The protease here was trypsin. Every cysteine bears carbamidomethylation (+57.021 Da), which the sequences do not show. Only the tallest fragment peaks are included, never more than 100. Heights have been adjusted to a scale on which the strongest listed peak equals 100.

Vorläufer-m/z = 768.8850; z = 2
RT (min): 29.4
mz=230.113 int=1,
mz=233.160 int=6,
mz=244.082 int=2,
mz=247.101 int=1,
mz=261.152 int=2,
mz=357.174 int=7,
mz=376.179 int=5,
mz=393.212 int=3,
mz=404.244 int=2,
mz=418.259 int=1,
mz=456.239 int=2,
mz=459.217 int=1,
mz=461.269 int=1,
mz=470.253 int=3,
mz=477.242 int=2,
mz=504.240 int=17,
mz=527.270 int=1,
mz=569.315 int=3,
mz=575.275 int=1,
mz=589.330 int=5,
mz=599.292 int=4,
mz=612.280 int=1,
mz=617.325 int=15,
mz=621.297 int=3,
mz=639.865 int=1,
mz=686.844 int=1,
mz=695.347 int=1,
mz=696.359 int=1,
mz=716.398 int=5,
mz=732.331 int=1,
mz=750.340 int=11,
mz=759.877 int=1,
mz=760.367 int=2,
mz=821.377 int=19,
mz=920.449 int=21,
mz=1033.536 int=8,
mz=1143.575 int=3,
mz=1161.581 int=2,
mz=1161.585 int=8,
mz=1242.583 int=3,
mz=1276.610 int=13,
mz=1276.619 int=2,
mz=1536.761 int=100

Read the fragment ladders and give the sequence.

The precursor appears at m/z 768.8850 with charge 2+; its neutral mass is 1535.755 Da.

Beginning at water plus a proton (19.018), read the y ions from the C-terminus:
y? 404.244: +385.226 = a gap (residues unknown)
y? 461.269: +57.025 = G
y? 621.297: +160.028 = C(+57.02)
y? 750.340: +129.043 = E
y? 821.377: +71.037 = A
y? 920.449: +99.072 = V
y? 1033.536: +113.087 = L/I
y? 1161.585: +128.049 = Q
y? 1276.619: +115.034 = D
Gap between the last y ion and the whole peptide (MH+): 260.14 = possibly F + L/I

b series, N-terminal end first, starting from the mass of a proton (1.007):
b? 376.179: +375.172 = a gap (residues unknown)
b? 504.240: +128.061 = Q
b? 617.325: +113.085 = L/I
b? 716.398: +99.073 = V

The steps fix (260.14 Da)DQLVAECG(385.226 Da), where a mass stands for residues that they leave open. Leu and Ile weigh the same, so both are written L.

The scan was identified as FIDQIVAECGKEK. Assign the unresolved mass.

FI weighs 260.152, for the gap of 260.14.
KEK weighs 385.233, for the gap of 385.226.
Whole peptide: calculated 1535.765 Da, measured 1535.755.

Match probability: 99%
Peak annotations:
- 404.244: y3
- 461.269: y4
- 621.297: y5
- 750.340: y6
- 821.377: y7
- 920.449: y8
- 1033.536: y9
- 1161.585: y10
- 1276.619: y11
- 695.347: y12++
- 376.179: b3
- 504.240: b4
- 617.325: b5
- 716.398: b6
- 732.331: y6-H2O
- 1143.575: y10-H2O
- 686.844: b12-H2O++
- 233.160: a2
- 589.330: a5
- 759.877: prec-H2O++
- 760.367: prec-NH3++
- 1536.761: prec
- 357.174: int. IDQ
- 456.239: int. DQIV